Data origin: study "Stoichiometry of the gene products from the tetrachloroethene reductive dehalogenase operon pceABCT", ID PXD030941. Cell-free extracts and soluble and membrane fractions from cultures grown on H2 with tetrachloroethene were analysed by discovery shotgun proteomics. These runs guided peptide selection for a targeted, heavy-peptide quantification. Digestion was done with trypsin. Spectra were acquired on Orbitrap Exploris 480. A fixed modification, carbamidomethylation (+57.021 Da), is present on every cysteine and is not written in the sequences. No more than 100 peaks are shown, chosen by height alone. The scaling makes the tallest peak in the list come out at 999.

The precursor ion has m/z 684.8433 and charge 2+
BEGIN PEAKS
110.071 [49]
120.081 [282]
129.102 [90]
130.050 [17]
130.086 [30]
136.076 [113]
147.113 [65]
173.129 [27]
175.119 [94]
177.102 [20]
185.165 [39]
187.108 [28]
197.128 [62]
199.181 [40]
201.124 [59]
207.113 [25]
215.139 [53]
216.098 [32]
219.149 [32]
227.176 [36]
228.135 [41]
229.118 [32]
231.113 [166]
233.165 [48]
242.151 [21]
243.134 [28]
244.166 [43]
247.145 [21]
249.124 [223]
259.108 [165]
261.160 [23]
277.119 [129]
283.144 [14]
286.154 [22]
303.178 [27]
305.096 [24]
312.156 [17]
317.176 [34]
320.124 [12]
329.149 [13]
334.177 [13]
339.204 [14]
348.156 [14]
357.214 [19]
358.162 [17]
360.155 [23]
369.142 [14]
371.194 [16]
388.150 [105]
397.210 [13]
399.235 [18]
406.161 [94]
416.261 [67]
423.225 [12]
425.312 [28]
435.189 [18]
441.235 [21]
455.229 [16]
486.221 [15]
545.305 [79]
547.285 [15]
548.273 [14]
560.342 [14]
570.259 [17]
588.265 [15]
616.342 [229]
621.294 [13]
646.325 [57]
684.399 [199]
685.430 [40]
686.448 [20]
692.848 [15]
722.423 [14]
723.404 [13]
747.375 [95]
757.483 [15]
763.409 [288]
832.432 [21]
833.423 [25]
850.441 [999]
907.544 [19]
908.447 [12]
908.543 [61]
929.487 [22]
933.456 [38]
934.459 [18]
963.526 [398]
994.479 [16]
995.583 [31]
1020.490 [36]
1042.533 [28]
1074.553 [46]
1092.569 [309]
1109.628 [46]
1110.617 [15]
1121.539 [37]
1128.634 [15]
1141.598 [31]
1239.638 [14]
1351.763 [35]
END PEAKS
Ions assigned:
mz,ion
175.119,y1 +R
303.178,y2 +Q
416.261,y3 +I
545.305,y4 +E
616.342,y5 +A
763.409,y6 +F
850.441,y7 +S
963.526,y8 +I
1092.569,y9 +E
1239.638,y10 +F
277.119,b2 +EF
406.161,b3 +E
286.154,y2-NH3
399.235,y3-NH3
832.432,y7-H2O
833.423,y7-NH3
1074.553,y9-H2O
259.108,b2-H2O
388.150,b3-H2O
588.265,b5-H2O
249.124,a2
173.129,internal-IS-CO
201.124,internal-IS
215.139,internal-EI-CO
242.151,internal-IQ
243.134,internal-EI
348.156,internal-FAE
371.194,internal-EIQ
435.189,internal-SFAE
120.081,imm F
Peptide matches:
- EFEISFAEIQR, confident
PTMs: none
Formula: C62H93N15O20
Bond coverage: 10 of 10
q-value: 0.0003